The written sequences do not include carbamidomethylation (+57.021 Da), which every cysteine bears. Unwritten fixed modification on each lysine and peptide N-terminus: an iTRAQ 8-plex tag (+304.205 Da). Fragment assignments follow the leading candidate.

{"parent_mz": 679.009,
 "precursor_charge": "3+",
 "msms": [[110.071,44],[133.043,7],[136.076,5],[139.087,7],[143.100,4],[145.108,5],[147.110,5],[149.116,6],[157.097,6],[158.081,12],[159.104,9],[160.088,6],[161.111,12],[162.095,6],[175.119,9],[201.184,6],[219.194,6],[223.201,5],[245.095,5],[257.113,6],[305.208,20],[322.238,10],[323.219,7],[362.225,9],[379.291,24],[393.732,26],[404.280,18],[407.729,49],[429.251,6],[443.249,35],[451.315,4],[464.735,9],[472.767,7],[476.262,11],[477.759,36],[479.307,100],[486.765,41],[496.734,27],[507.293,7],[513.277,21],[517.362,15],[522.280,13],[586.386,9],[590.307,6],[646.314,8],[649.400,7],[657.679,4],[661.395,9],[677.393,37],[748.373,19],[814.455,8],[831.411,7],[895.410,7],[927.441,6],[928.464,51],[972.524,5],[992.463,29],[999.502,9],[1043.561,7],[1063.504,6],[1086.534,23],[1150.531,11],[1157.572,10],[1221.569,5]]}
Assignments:
175.12,y1
476.26,y4
590.31,y5
748.37,y7
895.41,y8
992.46,y9
496.73,y9^2+
1063.50,y10
1150.53,y11
1221.57,y12
404.28,b1
517.36,b2
677.39,b3
814.46,b4
407.73,b4^2+
443.25,b5^2+
972.52,b6
486.77,b6^2+
1043.56,b7
522.28,b7^2+
831.41,y8-CH4SO
928.46,y9-CH4SO
464.74,y9-CH4SO^2+
999.50,y10-CH4SO
1086.53,y11-CH4SO
1157.57,y12-CH4SO
477.76,b6-H2O^2+
513.28,b7-H2O^2+
649.40,a3
657.68,precursor-CH4SO^3+
245.10,internal-PM(ox)
110.07,immonium H
133.04,immonium C(cam)
Best candidate: VLCHASAPM(ox)SANPGFR
Est. probability: 99%
Calculated mass: 2034.0082 Da
Matched intensity: 62%
Protein's organism: Phaeodactylum tricornutum
Order not shown by the fragments: S10-A11, P13-F15

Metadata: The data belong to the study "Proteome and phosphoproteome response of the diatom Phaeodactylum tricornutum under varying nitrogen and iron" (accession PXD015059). The sample derives from Phaeodactylum tricornutum. The protease here was trypsin. Acquired on LTQ Orbitrap Velos.